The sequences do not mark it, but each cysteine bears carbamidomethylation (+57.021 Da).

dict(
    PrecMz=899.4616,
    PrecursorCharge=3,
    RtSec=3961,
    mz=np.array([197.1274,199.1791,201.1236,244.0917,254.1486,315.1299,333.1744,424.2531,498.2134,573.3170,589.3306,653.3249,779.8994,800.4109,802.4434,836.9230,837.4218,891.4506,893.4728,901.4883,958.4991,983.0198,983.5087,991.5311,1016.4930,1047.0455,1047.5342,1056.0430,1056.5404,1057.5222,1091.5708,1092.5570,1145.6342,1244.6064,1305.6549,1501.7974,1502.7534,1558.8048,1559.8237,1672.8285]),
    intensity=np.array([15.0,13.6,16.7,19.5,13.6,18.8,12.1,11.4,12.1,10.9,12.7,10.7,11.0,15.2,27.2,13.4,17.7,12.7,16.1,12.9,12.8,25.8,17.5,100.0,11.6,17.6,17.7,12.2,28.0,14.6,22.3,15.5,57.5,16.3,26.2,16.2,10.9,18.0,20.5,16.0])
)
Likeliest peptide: LSANEAEPVLNGPVCPFVNVQKGEK (99%)
Formula: C118H190N32O38S | Calculated mass: 2695.3640 Da | Mass error: -0.4 ppm | Explained intensity: 77% | Bond coverage: 13 of 24 | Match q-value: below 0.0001 | From protein: Isoleucine--tRNA ligase, cytoplasmic (100119155, A0A7M7GD49) | Species: Nasonia vitripennis | Measured neutral mass: 2695.363 Da | Residues whose order the peaks leave open: L1-S2, A3-E5, P8-V9, P13-V14, P16-V18, N19-V20, Q21-K22, G23-K25
Ion assignments:
m/z 197.1274: int PV
m/z 201.1236: b2
m/z 244.0917: int NE
m/z 254.1486: b3-H2O
m/z 315.1299: int ANE
m/z 333.1744: y3
m/z 424.2531: int PVLN
m/z 498.2134: b5-NH3
m/z 573.3170: y10^2
m/z 589.3306: y5
m/z 653.3249: y11^2
m/z 779.8994: y14^2
m/z 802.4434: y7
m/z 836.9230: y15^2
m/z 837.4218: y15^2 13C
m/z 893.4728: y16^2
m/z 983.0198: y18-NH3^2
m/z 991.5311: y18^2
m/z 1047.0455: y19-H2O^2
m/z 1047.5342: y19-NH3^2
m/z 1056.0430: y19^2
m/z 1056.5404: y19^2 13C
m/z 1091.5708: y20^2
m/z 1145.6342: y10
m/z 1305.6549: y11
m/z 1501.7974: y13
m/z 1558.8048: y14
m/z 1672.8285: y15

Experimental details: Sample origin: Nasonia vitripennis. Enzyme used for proteolysis: trypsin. Tandem mass spectra were obtained on Q Exactive HF.